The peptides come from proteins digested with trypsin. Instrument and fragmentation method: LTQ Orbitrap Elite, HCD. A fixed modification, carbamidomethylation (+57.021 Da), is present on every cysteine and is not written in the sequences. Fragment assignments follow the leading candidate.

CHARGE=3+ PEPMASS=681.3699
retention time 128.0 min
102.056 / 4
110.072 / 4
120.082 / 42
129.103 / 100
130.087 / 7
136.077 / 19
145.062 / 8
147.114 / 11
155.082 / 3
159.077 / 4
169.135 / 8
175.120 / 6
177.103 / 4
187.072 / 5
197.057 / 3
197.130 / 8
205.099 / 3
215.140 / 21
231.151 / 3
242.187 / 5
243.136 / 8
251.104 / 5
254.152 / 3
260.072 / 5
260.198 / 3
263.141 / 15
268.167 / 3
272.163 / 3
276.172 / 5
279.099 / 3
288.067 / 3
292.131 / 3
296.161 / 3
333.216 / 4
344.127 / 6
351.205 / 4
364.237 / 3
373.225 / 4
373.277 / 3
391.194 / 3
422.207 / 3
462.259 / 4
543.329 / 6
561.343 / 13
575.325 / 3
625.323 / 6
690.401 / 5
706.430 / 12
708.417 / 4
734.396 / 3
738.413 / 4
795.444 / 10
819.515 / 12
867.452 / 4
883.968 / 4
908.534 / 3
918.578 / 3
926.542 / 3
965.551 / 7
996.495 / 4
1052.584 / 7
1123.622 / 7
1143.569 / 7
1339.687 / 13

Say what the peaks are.
147.11 is y1; 333.22 is y3; 462.26 is y4; 625.32 is y5; 738.41 is y6; 867.45 is y7; 996.50 is y8; 1143.57 is y9; 1339.69 is y11; 734.40 is y12 2+; 883.97 is y15 2+; 276.17 is b2; 575.33 is b5; 129.10 is y1-H2O; 130.09 is y1-NH3; 102.06 is imm E; 120.08 is imm F; 136.08 is imm Y

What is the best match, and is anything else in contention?
FKDALKPVFEELYESVK
Confidence: 99%